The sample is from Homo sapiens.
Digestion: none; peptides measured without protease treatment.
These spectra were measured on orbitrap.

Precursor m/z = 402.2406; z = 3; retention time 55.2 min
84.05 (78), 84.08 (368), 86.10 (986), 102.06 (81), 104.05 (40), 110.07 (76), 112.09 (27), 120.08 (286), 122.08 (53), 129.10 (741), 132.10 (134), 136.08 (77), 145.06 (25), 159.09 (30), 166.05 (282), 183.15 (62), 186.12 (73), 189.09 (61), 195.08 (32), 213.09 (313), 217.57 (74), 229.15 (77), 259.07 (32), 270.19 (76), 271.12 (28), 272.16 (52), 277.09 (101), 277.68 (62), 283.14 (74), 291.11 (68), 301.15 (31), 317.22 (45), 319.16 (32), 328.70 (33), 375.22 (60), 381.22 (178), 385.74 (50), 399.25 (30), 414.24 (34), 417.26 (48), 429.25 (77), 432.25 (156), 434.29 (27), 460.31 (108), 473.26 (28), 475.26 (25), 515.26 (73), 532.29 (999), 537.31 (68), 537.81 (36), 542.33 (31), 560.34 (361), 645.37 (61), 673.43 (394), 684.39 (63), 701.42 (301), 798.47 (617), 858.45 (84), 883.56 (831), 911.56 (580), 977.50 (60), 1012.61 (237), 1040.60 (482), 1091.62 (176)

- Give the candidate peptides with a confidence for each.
    RIFDIKDGKL, 99%

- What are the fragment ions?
  84.08	immonium K-NH3
86.10	immonium L/I
112.09	immonium R-NH3
120.08	immonium F
132.10	y1
270.19	b2
272.16	y5-NH3^2
301.15	int KDG
317.22	y3
328.70	y6-NH3^2
399.25	b3-H2O
414.24	y4-H2O
417.26	b3
429.25	int KDGK
432.25	y4
473.26	b8^2
515.26	b4-NH3
532.29	b4
537.31	b9^2
542.33	y5-H2O
560.34	y5
645.37	b5
673.43	y6